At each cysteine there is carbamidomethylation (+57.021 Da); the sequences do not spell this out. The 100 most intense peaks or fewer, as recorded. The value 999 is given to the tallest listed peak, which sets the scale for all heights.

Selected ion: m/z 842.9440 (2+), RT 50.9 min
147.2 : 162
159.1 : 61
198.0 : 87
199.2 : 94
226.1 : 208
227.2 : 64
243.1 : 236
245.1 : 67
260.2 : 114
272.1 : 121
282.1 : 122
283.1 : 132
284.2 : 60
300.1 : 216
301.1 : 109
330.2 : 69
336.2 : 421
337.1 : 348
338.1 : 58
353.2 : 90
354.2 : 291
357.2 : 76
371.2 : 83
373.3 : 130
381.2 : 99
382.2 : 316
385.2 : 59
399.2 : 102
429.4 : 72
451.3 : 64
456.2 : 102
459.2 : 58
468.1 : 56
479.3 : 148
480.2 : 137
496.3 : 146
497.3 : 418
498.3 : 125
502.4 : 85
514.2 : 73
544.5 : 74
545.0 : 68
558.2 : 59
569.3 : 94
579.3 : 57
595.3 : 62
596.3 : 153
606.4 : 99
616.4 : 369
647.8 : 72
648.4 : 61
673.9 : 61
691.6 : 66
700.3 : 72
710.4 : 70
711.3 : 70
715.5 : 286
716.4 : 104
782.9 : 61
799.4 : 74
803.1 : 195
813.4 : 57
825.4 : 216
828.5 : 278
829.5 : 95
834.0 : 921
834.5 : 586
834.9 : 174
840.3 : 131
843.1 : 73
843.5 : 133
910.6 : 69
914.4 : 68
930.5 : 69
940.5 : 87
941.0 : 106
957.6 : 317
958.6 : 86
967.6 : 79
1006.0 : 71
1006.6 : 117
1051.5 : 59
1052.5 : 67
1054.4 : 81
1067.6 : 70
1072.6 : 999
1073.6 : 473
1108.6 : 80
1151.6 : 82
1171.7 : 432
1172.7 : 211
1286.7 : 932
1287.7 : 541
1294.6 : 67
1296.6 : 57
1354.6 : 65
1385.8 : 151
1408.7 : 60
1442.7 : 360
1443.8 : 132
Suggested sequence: QNGVDVDELVNELIK (near certain, 99%)
Theoretical neutral mass: 1683.8679 Da | Precursor mass error: +3.3 ppm | Explained intensity: 64% | Bond coverage: 13 of 14 | Protein: DNA protection during starvation protein (Nmar_1121, A9A4N9) | Residues: 17-31 | Protein's organism: Nitrosopumilus maritimus | Neutral mass: 1683.873 Da
Fragment assignments:
m/z 147.2: y1 +K
m/z 260.2: y2 +I
m/z 373.3: y3 +L
m/z 502.4: y4 +E
m/z 616.4: y5 +N
m/z 715.5: y6 +V
m/z 828.5: y7 +L
m/z 957.6: y8 +E
m/z 479.3: y8^2
m/z 1072.6: y9 +D
m/z 1171.7: y10 +V
m/z 1286.7: y11 +D
m/z 1385.8: y12 +V
m/z 1442.7: y13 +G
m/z 243.1: b2 +QN
m/z 300.1: b3 +G
m/z 399.2: b4 +V
m/z 514.2: b5 +D
m/z 940.5: y8-NH3
m/z 226.1: b2-NH3
m/z 282.1: b3-H2O
m/z 283.1: b3-NH3
m/z 381.2: b4-H2O
m/z 382.2: b4-NH3
m/z 496.3: b5-H2O
m/z 497.3: b5-NH3
m/z 595.3: b6-H2O
m/z 596.3: b6-NH3
m/z 710.4: b7-H2O
m/z 840.3: b8-NH3
m/z 1051.5: b10-H2O
m/z 1052.5: b10-NH3
m/z 1294.6: b12-H2O
m/z 1408.7: b13-NH3
m/z 272.1: a3
m/z 371.2: a4
m/z 700.3: a7
m/z 834.0: precursor-H2O^2
m/z 498.3: b5-NH3 iso1
m/z 716.4: y6 iso1
m/z 829.5: y7 iso1
m/z 958.6: y8 iso1
m/z 1073.6: y9 iso1
m/z 1172.7: y10 iso1
m/z 1287.7: y11 iso1
m/z 1443.8: y13 iso1

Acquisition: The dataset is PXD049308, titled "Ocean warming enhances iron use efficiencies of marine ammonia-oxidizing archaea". The sample originates from Nitrosopumilus maritimus SCM1. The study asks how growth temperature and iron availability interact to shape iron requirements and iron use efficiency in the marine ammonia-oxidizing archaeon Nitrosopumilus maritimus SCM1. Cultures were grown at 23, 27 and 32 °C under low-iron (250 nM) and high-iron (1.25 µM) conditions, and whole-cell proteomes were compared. Sample details: strain: SCM1; material: whole cells; medium: trace metal clean medium with 1 mM ammonia. Enzyme used for proteolysis: trypsin. The mass spectrometer was Orbitrap Fusion. Fragment m/z values are accurate only to about 0.5.